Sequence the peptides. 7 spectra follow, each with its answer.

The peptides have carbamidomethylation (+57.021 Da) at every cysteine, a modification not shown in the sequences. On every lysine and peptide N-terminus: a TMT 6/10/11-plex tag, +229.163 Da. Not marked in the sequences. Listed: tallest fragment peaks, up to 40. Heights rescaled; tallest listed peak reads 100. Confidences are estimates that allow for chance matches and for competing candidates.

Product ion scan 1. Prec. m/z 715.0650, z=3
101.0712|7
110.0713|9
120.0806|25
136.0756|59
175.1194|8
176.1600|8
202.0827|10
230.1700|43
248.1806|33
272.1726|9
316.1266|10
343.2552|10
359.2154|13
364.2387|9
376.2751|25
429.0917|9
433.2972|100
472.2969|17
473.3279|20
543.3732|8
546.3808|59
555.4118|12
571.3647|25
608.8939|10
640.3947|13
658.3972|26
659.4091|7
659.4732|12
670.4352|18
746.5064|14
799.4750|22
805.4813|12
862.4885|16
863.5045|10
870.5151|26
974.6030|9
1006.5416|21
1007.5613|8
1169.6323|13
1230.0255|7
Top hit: EIVSFGSGYGGNSLLGK (99%)
Assigned peaks: y1 at 376.2751, y2 at 433.2972, y3 at 546.3808, b1 at 359.2154, b2 at 472.2969, b3 at 571.3647, b4 at 658.3972, b6 at 862.4885, b8 at 1006.5416, a3 at 543.3732, int. NS at 202.0827, int. GGNS at 316.1266, F immonium at 120.0806, Y immonium at 136.0756, tag ion at 230.1700

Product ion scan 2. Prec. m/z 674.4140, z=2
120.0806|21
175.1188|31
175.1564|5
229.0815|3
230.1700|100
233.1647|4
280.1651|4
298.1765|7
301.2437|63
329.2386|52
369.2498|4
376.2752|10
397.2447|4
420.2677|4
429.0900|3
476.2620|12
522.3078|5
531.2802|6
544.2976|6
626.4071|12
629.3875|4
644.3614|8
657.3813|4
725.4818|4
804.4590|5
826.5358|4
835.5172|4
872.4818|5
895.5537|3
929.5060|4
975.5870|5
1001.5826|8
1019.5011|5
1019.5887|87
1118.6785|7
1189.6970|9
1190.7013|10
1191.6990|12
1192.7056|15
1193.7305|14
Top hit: VPSLVTSFIR (99%)
Assigned peaks: y1 at 175.1188, y4 at 522.3078, y7 at 835.5172, y9 at 1019.5887, b1 at 329.2386, b4 at 626.4071, b5 at 725.4818, b6 at 826.5358, y9-H2O at 1001.5826, b7-H2O at 895.5537, a1 at 301.2437, int. PSL-H2O at 280.1651, int. PSL at 298.1765, int. PSLV at 397.2447, F immonium at 120.0806, tag ion at 230.1700

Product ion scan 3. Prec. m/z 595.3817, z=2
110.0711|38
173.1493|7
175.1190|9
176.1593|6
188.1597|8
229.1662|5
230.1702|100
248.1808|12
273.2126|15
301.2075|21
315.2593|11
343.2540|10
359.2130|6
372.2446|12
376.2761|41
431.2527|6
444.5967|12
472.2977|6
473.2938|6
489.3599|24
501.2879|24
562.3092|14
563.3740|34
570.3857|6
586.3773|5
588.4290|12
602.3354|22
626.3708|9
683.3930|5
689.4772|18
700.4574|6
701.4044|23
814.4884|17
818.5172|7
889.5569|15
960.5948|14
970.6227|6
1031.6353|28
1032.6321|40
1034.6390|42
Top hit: AAETVLK (99%)
Assigned peaks: y1 at 376.2761, y2 at 489.3599, y3 at 588.4290, y4 at 689.4772, y5 at 818.5172, y6 at 889.5569, b1 at 301.2075, b2 at 372.2446, b3 at 501.2879, b4 at 602.3354, b5 at 701.4044, b6 at 814.4884, b5-H2O at 683.3930, a1 at 273.2126, a3 at 473.2938, precursor-H2O++ at 586.3773, tag ion at 230.1702

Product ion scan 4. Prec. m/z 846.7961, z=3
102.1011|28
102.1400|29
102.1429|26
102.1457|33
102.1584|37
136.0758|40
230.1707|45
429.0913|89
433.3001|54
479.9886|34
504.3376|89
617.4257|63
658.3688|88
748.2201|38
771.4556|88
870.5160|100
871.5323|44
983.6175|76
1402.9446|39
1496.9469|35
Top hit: DEIALVLYGTESTDNALAGK (90%)
Assigned peaks: y2 at 433.3001, y3 at 504.3376, y4 at 617.4257, b4 at 658.3688, b5 at 771.4556, b6 at 870.5160, b7 at 983.6175, Y immonium at 136.0758, tag ion at 230.1707

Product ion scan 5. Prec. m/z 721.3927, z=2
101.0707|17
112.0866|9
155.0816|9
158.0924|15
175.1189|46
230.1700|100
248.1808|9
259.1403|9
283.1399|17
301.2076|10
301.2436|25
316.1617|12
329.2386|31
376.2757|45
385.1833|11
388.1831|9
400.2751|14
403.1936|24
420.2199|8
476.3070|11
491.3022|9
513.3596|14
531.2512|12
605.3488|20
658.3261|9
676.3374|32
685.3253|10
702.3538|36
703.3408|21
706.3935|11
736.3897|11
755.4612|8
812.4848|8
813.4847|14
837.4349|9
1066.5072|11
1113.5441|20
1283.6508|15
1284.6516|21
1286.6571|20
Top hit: VFEMSQDK (99%)
Assigned peaks: y1 at 376.2757, y2 at 491.3022, y4 at 706.3935, y5 at 837.4349, y7 at 1113.5441, b1 at 329.2386, b2 at 476.3070, b3 at 605.3488, b4 at 736.3897, b7 at 1066.5072, a1 at 301.2436, Q immonium at 101.0707, tag ion at 230.1700

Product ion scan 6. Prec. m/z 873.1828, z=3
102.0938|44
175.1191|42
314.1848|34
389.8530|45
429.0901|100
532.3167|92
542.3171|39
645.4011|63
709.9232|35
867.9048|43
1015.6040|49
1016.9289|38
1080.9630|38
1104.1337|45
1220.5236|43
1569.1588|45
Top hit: KFEAEILEAISQNSVVIIR (90%)
Assigned peaks: y1 at 175.1191, y9 at 1015.6040, b5++ at 532.3167, b7++ at 645.4011, b8++ at 709.9232

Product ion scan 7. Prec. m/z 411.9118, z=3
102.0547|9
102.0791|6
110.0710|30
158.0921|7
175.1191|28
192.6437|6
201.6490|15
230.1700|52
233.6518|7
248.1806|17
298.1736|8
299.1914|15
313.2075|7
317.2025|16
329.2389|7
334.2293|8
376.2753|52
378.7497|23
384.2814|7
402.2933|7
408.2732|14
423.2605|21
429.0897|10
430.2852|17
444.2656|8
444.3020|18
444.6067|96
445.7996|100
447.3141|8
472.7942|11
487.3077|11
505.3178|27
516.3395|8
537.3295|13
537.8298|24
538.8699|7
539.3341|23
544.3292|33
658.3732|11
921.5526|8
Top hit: SINNAEK (99%)
Assigned peaks: y1 at 376.2753, y2 at 505.3178, b1 at 317.2025, b2 at 430.2852, b3 at 544.3292, b4 at 658.3732, y2-H2O at 487.3077, a2 at 402.2933, a3 at 516.3395, E immonium at 102.0547, tag ion at 230.1700

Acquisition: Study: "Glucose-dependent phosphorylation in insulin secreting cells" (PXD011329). The analysed material came from Rattus norvegicus. Peptides were produced with trypsin as the protease. Source instrument: LTQ Orbitrap Elite.